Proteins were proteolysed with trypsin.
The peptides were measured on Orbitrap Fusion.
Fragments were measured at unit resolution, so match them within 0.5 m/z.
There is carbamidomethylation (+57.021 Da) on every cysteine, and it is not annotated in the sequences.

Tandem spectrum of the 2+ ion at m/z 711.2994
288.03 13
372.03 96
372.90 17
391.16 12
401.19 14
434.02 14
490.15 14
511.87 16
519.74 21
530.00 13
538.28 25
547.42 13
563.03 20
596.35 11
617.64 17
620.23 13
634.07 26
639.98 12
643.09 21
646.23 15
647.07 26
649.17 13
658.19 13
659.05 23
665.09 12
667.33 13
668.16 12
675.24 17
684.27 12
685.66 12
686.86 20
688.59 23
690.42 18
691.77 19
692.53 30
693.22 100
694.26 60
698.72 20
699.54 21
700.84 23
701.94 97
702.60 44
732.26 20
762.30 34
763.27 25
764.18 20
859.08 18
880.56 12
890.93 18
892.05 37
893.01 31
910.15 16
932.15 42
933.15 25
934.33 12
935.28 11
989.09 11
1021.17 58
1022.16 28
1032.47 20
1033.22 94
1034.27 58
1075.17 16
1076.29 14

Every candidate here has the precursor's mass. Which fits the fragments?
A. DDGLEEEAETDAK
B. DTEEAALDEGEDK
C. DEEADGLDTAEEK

A - DDGLEEEAETDAK. Per candidate, the matched b and y ions number 12 for A, 5 for B and 2 for C.

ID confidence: firm, 99%
Interpreted peaks: precursor-H2O++ = 701.94, y9+ = 1021.17, y8+ = 892.05, y9+ isotope = 1022.16, y6+ = 634.07, b6+ = 659.05, y5+ = 563.03, b8+ = 859.08, b5-H2O+ = 511.87, y4+ = 434.02, b3+ = 288.03, b5+ = 530.00, y11++ = 596.35